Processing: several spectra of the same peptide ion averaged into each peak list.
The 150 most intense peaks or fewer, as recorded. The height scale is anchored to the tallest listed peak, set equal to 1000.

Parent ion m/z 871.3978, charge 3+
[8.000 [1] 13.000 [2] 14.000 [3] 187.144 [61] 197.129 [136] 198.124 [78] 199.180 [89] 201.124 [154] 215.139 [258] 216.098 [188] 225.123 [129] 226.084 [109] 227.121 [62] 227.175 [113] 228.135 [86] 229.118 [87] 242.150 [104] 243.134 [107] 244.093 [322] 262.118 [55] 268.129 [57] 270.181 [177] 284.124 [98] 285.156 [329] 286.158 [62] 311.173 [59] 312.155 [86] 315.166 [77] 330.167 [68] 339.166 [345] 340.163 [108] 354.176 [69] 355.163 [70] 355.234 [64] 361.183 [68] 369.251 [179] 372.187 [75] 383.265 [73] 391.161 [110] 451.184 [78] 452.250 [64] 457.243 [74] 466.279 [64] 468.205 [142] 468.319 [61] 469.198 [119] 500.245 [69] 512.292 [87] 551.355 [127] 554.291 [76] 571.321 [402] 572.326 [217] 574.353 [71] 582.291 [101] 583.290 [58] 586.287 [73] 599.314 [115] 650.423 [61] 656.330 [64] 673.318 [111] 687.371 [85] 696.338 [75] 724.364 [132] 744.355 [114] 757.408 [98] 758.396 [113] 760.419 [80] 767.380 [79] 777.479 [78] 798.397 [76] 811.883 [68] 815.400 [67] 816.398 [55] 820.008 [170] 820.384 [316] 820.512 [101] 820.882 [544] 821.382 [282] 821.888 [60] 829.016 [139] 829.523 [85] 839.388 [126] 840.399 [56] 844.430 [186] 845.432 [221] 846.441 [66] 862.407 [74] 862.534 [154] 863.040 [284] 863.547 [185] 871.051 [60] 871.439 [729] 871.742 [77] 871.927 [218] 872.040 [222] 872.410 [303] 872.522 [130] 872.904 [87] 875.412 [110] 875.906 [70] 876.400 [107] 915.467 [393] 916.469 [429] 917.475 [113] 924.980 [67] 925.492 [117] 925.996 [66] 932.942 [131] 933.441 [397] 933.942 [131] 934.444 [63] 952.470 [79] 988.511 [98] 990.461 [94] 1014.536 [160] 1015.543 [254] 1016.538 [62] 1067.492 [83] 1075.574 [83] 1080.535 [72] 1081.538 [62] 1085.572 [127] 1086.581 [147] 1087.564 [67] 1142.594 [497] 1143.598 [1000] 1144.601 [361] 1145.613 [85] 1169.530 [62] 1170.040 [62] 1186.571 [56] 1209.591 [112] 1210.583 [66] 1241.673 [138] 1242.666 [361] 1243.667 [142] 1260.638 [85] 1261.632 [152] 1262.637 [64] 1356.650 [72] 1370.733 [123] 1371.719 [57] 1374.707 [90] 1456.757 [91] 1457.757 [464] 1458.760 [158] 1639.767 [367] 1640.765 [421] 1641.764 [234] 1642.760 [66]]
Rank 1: ELNEFN[Deamidated]PQPGEFEQIDEEYKR
Probability: 98%
PTMs: deamidation on N6
Formula: C115H166N28O42
Monoisotopic mass: 2611.1714 Da
Share of listed intensity explained: 23%
Protein match: DNA repair protein RecN (recN, P05824)
Residues: 196-216
Taxon: Escherichia coli
Peaks accounted for: 215.139 is a2, 225.123 is b2-H2O, 243.134 is b2, 339.166 is b3-H2O, 354.176 is y5-NH3++, 466.279 is y3, 468.205 is b4-H2O, 469.198 is b4-NH3, 724.364 is y5, 811.883 is y13-NH3++, 820.384 is y13++, 820.882 is y13++ 13C, 821.382 is y13++ 13C2, 821.888 is y13++ 13C3, 839.388 is y6, 840.399 is y6 13C, 875.412 is y14-H2O++, 875.906 is y14-H2O++ 13C, 876.400 is y14-H2O++ 13C2, 932.942 is y15++, 952.470 is y7, 990.461 is y16++, 1080.535 is y8, 1081.538 is y8 13C, 1209.591 is y9, 1210.583 is y9 13C, 1356.650 is y10, 1639.767 is y13, 1640.765 is y13 13C, 1641.764 is y13 13C2, 1642.760 is y13 13C3

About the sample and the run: Organism of origin: Escherichia coli. Fragmentation: HCD.